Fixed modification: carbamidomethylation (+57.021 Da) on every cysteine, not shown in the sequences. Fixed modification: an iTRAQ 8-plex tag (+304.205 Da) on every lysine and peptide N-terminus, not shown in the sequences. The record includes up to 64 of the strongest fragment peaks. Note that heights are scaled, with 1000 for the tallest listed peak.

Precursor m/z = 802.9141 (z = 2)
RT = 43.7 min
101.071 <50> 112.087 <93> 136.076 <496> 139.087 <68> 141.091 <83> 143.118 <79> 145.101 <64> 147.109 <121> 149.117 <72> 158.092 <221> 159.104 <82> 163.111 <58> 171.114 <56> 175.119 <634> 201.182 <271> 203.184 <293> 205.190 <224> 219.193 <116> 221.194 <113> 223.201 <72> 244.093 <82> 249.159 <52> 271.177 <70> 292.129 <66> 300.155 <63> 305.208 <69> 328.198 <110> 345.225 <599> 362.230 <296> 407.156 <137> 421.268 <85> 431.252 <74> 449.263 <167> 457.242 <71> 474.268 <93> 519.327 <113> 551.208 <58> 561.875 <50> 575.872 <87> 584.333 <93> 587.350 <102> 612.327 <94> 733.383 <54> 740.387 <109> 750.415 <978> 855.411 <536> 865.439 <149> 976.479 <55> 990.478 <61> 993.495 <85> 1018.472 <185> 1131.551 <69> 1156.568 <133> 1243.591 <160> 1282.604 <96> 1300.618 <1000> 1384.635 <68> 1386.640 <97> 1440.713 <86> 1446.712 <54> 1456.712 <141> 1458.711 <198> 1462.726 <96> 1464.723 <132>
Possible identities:
1) GSYQDYLEGLR (very strong, 99%)
Mods: only the fixed ones | Theoretical neutral mass: 1603.8149 Da | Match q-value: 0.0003 | Observed mass: 1603.814 Da | Residues whose order the peaks leave open: G9-L10
Peak assignments:
175.119 y1
345.225 y3
474.268 y4
587.350 y5
750.415 y6
865.439 y7
993.495 y8
1156.568 y9
1243.591 y10
362.230 b1
449.263 b2
612.327 b3
740.387 b4
855.411 b5
1018.472 b6
1131.551 b7
158.092 y1-NH3
271.177 y2-NH3
328.198 y3-NH3
457.242 y4-NH3
733.383 y6-NH3
976.479 y8-NH3
431.252 b2-H2O
1300.618 b9-NH3
421.268 a2
584.333 a3
990.478 a6
143.118 int. GL-CO
171.114 int. GL
244.093 int. QD
292.129 int. YQ
300.155 int. LEG
407.156 int. YQD
101.071 Imm-Q
112.087 Imm-R-NH3
136.076 Imm-Y

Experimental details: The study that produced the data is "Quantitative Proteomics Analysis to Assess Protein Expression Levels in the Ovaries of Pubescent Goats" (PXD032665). Sample organism: Capra hircus. Sample conditions: strain: Anhui white goat; material: ovary; itraq mix: prepubertal and pubertal ovaries. The peptides result from digestion with trypsin. MS instrument: Q Exactive HF.